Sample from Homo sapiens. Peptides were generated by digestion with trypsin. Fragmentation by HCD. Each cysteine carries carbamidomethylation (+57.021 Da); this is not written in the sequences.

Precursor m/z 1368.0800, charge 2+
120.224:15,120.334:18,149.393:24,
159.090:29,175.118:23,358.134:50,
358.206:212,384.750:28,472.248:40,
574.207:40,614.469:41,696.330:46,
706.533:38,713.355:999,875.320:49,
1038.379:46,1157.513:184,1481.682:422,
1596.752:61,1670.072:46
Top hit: NDQDTWDYTNPNLSGQGDPGSNPNK selected as M+1 (highly likely)
Mods: none
Monoisotopic mass: 2733.1539 Da
Intensity explained: 88%
Cleavages seen: 9 of 24
What each peak is:
120.224:15 ?,120.334:18 ?,149.393:24 ?,
159.090:29 Imm-W,175.118:23 ?,358.134:50 b3,
358.206:212 y3,384.750:28 ?,472.248:40 y4,
574.207:40 b5,614.469:41 ?,696.330:46 y7-17,
706.533:38 ?,713.355:999 y7,875.320:49 b7,
1038.379:46 b8,1157.513:184 y12,1481.682:422 y15,
1596.752:61 ?,1670.072:46 ?